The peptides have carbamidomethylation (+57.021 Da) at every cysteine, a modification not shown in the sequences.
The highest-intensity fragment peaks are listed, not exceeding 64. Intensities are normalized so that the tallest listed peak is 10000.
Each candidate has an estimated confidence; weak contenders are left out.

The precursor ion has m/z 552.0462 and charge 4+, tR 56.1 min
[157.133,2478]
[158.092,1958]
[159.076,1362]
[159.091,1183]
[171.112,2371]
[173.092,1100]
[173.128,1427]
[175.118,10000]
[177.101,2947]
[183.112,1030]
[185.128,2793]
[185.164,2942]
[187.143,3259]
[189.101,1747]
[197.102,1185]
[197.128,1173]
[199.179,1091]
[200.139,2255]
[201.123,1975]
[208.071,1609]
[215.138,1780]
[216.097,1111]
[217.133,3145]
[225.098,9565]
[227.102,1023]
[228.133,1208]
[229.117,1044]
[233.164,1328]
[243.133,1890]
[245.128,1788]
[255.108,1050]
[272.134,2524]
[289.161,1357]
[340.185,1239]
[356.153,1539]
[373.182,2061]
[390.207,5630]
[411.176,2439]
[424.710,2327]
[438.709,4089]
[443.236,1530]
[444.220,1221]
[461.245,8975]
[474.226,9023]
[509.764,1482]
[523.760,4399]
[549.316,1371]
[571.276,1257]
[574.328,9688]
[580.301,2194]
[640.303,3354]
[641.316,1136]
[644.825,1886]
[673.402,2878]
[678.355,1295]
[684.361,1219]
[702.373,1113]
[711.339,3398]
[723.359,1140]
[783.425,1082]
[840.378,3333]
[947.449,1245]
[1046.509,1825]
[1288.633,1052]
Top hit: SHWLNTHAVIEPFVIATNR
P(correct): 0.99
Chemical formula: C101H153N29O27 | Calculated monoisotopic mass: 2204.1491 Da | Mass error: +3.0 ppm | Bond coverage: 13 of 18 | Order not fixed by the main ion series: S1-H2, L4-H7, P12-F13
Peak identities:
| m/z | ion |
|---|---|
| 157.133 | int IA-CO |
| 158.092 | y1-NH3 |
| 159.091 | immonium W |
| 171.112 | int AV |
| 173.092 | int AT |
| 175.118 | y1 |
| 185.128 | int IA |
| 197.102 | a2 |
| 200.139 | int LN-CO |
| 215.138 | int IE-CO |
| 216.097 | int NT |
| 217.133 | int PF-CO |
| 225.098 | b2 |
| 227.102 | int EP |
| 228.133 | int LN |
| 243.133 | int IE |
| 245.128 | int PF |
| 272.134 | y2-NH3 |
| 289.161 | y2 |
| 340.185 | int IEP |
| 373.182 | y3-NH3 |
| 390.207 | y3 |
| 411.176 | b3 |
| 438.709 | b7 2+ |
| 443.236 | y4-H2O |
| 444.220 | y4-NH3 |
| 461.245 | y4 |
| 474.226 | b8 2+ |
| 523.760 | b9 2+ |
| 574.328 | y5 |
| 580.301 | b10 2+ |
| 644.825 | b11 2+ |
| 673.402 | y6 |
| 947.449 | b8 |
| 1046.509 | b9 |
| 1288.633 | b11 |

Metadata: Enzymatic digestion was performed using trypsin. Fragmentation was done with HCD.